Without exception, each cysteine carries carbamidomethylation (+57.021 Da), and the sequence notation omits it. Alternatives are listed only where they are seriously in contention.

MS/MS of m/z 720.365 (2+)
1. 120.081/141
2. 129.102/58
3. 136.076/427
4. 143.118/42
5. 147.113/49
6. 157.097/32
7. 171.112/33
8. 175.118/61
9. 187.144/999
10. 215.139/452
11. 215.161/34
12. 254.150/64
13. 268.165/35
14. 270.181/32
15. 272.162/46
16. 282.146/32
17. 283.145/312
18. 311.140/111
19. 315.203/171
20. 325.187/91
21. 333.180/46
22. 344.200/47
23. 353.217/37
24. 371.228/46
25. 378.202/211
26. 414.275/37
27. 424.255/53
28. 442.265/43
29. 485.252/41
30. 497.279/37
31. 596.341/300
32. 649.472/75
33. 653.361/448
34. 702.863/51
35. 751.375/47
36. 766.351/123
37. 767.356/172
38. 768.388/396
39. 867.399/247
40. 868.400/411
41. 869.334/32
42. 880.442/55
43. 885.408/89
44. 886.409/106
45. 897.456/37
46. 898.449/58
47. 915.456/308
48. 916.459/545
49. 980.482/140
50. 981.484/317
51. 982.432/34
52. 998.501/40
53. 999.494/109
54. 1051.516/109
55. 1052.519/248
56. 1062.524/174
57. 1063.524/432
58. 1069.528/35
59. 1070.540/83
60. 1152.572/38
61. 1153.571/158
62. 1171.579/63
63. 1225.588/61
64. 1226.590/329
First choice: TLYFFN[Deamidated]GPPSPAK - 0.99
Modified residues: deamidation on N6
Elemental formula: C70H98N14O19
Observed mass: 1438.715 Da
Order not fixed by the main ion series: T1-L2, P8-S10, P11-A12
Peak identities:
1. 120.081/141 [immonium F]
2. 129.102/58 [y1-H2O]
3. 136.076/427 [immonium Y]
4. 143.118/42 [unknown]
5. 147.113/49 [y1]
6. 157.097/32 [unknown]
7. 171.112/33 [unknown]
8. 175.118/61 [unknown]
9. 187.144/999 [a2]
10. 215.139/452 [b2]
11. 215.161/34 [unknown]
12. 254.150/64 [unknown]
13. 268.165/35 [unknown]
14. 270.181/32 [unknown]
15. 272.162/46 [unknown]
16. 282.146/32 [internal-PPS]
17. 283.145/312 [internal-YF-CO]
18. 311.140/111 [internal-YF]
19. 315.203/171 [y3]
20. 325.187/91 [unknown]
21. 333.180/46 [unknown]
22. 344.200/47 [unknown]
23. 353.217/37 [unknown]
24. 371.228/46 [unknown]
25. 378.202/211 [b3]
26. 414.275/37 [unknown]
27. 424.255/53 [unknown]
28. 442.265/43 [unknown]
29. 485.252/41 [unknown]
30. 497.279/37 [unknown]
31. 596.341/300 [y6]
32. 649.472/75 [unknown]
33. 653.361/448 [y7]
34. 702.863/51 [unknown]
35. 751.375/47 [unknown]
36. 766.351/123 [unknown]
37. 767.356/172 [unknown]
38. 768.388/396 [y8]
39. 867.399/247 [unknown]
40. 868.400/411 [unknown]
41. 869.334/32 [unknown]
42. 880.442/55 [unknown]
43. 885.408/89 [unknown]
44. 886.409/106 [unknown]
45. 897.456/37 [unknown]
46. 898.449/58 [unknown]
47. 915.456/308 [y9]
48. 916.459/545 [unknown]
49. 980.482/140 [unknown]
50. 981.484/317 [unknown]
51. 982.432/34 [unknown]
52. 998.501/40 [unknown]
53. 999.494/109 [unknown]
54. 1051.516/109 [unknown]
55. 1052.519/248 [unknown]
56. 1062.524/174 [y10]
57. 1063.524/432 [unknown]
58. 1069.528/35 [unknown]
59. 1070.540/83 [unknown]
60. 1152.572/38 [unknown]
61. 1153.571/158 [unknown]
62. 1171.579/63 [unknown]
63. 1225.588/61 [y11]
64. 1226.590/329 [unknown]

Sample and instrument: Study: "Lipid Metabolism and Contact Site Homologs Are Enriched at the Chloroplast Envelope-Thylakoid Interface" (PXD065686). organism=Lathyrus oleraceus. The sample: material: chloroplast membrane fraction; extract: sucrose gradient membrane fraction, in-gel tryptic digest. Protease: trypsin. Analysis was carried out on Orbitrap Eclipse.